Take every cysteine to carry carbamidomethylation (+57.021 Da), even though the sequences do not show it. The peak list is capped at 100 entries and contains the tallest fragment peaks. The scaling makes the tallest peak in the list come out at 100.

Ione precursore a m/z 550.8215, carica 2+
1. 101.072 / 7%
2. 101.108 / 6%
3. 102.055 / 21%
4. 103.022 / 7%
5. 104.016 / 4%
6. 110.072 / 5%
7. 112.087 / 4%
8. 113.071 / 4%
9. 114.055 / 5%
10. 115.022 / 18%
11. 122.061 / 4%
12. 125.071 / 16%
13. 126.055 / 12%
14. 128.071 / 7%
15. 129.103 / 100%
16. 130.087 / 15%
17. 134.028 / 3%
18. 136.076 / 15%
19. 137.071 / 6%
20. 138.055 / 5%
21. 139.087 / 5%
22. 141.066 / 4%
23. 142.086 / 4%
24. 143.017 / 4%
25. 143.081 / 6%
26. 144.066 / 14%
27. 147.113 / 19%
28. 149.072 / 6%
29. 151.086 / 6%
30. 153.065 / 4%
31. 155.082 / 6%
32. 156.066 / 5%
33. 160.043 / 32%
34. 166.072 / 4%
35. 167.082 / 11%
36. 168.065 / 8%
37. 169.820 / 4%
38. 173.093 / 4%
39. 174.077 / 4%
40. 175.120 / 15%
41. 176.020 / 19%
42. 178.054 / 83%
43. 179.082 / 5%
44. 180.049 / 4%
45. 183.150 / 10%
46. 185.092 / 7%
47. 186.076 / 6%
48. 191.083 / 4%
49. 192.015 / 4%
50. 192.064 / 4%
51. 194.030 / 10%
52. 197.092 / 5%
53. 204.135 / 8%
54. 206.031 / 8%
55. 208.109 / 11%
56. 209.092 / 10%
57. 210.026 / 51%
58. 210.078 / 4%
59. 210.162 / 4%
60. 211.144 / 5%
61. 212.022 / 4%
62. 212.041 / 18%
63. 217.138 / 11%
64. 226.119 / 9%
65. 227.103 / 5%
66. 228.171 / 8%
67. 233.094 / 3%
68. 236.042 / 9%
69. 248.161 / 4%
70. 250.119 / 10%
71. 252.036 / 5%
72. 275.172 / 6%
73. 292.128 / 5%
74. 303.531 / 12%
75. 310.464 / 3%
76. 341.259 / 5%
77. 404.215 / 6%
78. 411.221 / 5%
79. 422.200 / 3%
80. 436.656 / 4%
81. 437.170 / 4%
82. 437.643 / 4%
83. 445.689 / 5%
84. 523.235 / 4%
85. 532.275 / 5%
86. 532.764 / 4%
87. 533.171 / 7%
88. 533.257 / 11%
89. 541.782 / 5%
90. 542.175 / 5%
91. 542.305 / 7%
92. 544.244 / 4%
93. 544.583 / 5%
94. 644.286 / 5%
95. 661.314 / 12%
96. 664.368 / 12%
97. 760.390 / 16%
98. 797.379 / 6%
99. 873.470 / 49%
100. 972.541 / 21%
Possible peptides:
1. KVLVQEEAGK - near certain, 99%
Mods: none; Calculated mass: 1099.6237 Da; Mass error: +4.3 ppm; Matched intensity: 33%; Protein match: ATP-dependent protease ATPase subunit HslU (hslU, A0ABT6THL9); Position in protein: 244-253; Measured neutral mass: 1099.628 Da; Stretches of unproven order: none
Peaks accounted for: 101.072 (imm(Q)); 101.108 (a1); 102.055 (imm(E)); 129.103 (y1-18); 130.087 (y1-17); 147.113 (y1); 204.135 (y2); 210.162 (b2-18); 211.144 (b2-17); 228.171 (b2); 275.172 (y3); 341.259 (b3); 404.215 (y4); 533.257 (y5); 542.305 (p-17^2); 644.286 (y6-17); 661.314 (y6); 760.390 (y7); 873.470 (y8); 972.541 (y9)

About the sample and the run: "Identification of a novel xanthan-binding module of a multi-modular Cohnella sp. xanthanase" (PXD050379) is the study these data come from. Species of origin: Cohnella sp. Experimental condition: strain: 56 VKM B-36720; genome: JAZDQE000000000; material: culture supernatant (secretome); extract: in-gel tryptic digest. The digest was prepared with trypsin. Acquisition: HCD on Q Exactive HF.